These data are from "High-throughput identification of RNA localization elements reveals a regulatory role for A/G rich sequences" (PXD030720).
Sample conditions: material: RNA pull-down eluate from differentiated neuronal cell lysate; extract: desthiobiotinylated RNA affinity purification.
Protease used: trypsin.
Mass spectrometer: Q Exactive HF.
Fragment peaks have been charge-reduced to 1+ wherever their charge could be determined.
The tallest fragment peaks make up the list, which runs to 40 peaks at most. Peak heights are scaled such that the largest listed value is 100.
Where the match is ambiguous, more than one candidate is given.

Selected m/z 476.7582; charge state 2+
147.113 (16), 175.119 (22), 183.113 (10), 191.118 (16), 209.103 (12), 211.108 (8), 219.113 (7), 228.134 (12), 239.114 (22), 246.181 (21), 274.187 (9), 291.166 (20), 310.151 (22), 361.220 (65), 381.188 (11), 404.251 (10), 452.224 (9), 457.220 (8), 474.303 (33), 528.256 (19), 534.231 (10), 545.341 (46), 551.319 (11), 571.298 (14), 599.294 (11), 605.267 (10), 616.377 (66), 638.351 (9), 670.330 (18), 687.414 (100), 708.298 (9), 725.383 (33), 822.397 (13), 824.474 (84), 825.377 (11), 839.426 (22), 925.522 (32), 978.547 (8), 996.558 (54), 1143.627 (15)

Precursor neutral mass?
Mass (neutral) 951.502 Da, computed as (m/z − 1.00728) × 2.

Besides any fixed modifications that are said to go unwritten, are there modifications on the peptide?
No, there is none to report.

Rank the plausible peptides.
{"LNSSFIGSK": 0.99}

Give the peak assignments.
y1 (147.113) | y3 (291.166) | y4 (404.251) | y5 (551.319) | y6 (638.351) | y7 (725.383) | y8 (839.426) | b2 (228.134) | y8-NH3 (822.397) | b2-NH3 (211.108)

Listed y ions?
y1, y3, y4, y5, y6, y7 and y8.

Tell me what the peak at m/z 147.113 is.
That peak, m/z 147.113, is y1: the last residue (K), charge 1+.

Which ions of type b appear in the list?
b2.